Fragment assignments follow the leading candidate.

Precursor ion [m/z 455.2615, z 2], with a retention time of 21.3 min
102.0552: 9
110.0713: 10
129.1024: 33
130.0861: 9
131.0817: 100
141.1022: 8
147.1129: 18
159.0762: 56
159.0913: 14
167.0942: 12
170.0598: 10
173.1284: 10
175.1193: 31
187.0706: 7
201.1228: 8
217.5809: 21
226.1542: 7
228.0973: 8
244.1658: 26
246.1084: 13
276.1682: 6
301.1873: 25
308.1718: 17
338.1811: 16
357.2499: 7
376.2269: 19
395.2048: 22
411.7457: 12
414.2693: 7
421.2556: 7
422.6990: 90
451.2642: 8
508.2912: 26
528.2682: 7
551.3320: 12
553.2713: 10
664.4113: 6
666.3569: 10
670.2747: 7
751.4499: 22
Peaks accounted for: a2 (131.08); b2 (159.08); y1-H2O (129.10); y2 (244.17); int. SLH[Carbamidomethyl]L (508.29); int. SLH[Carbamidomethyl] (395.20); y6 (751.45); y6(2+) (376.23); y1 (147.11); int. LH[Carbamidomethyl] (308.17); b3 (246.11); y4 (551.33); y7(2+) (411.75); b5 (553.27); int. SL-CO (173.13); immonium H (110.07); b6 (666.36); y1-NH3 (130.09); b3-H2O (228.10); int. SL (201.12); int. LH[Carbamidomethyl]L (421.26); y3 (357.25); y2-H2O (226.15); y5 (664.41); y4(2+) (276.17)
Plausible peptides:
#1 SASLH[Carbamidomethyl]LPK (prob. 90%)
Molecular formula: C40H68N12O12; Calculated monoisotopic mass: 908.5080 Da; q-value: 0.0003; Protein match: Alpha-1-antitrypsin (SERPINA1, P01009); Taxon: Homo sapiens; Residues whose order the peaks leave open: none

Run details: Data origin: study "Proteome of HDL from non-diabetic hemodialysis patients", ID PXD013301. The biological source of the sample is Homo sapiens. The sample: material: HDL from plasma; clinical group: hemodialysis, non-diabetic. Proteins were proteolysed with trypsin. Note that the instrument was Q Exactive.